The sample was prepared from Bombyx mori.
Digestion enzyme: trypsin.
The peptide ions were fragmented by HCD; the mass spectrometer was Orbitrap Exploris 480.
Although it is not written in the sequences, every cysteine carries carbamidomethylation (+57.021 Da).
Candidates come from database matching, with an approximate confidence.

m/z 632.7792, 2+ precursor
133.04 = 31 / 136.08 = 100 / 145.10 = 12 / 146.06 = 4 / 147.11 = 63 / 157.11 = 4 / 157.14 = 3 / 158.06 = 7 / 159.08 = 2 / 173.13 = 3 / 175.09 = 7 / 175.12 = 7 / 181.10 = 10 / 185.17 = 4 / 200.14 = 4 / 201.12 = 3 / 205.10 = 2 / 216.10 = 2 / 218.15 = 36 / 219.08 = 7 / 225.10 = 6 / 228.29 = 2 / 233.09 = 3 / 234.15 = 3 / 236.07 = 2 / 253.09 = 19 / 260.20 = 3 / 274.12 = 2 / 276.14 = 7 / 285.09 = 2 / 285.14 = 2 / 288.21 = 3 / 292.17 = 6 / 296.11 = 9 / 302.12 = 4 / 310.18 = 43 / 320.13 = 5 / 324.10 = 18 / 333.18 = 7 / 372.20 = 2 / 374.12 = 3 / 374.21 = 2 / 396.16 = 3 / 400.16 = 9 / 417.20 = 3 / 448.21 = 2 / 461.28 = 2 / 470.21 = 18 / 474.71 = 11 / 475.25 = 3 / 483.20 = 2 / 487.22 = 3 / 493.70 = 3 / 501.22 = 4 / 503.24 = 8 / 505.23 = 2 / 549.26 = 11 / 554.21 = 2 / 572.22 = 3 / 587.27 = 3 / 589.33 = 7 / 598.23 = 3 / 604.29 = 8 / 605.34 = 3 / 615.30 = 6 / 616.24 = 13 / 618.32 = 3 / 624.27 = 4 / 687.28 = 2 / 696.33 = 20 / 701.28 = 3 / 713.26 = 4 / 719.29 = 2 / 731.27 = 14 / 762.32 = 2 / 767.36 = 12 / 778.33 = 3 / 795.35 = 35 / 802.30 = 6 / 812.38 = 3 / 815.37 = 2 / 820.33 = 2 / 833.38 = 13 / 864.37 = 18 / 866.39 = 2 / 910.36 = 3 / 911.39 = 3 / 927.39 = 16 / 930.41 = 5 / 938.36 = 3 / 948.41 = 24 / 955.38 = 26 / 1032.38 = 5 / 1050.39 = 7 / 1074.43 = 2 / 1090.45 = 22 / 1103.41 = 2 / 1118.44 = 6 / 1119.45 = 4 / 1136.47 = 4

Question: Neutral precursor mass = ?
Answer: 1263.544 Da, i.e. (m/z − 1.00728) × 2.

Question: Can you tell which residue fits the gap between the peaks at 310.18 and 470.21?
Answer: The observed gap, 160.03, agrees with the residue mass of cysteine (C) with carbamidomethylation, 160.03.

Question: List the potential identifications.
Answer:
1) RNTMEYCYK - very strong

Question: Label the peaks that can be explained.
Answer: {"133.04": "C(cam) immonium", "136.08": "Y immonium", "147.11": "y1", "292.17": "y2-H2O", "310.18": "y2", "372.20": "b3", "470.21": "y3", "475.25": "a4", "503.24": "b4", "624.27": "prec-NH3 2+", "762.32": "y5", "767.36": "a6", "778.33": "b6-NH3", "795.35": "b6", "927.39": "a7", "938.36": "b7-NH3", "955.38": "b7", "1090.45": "a8", "1118.44": "b8"}

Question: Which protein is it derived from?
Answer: Low molecular mass lipoprotein PBMHPC-21 (P09337), residues 78 to 86 (not unique: other genes encoding it, 7).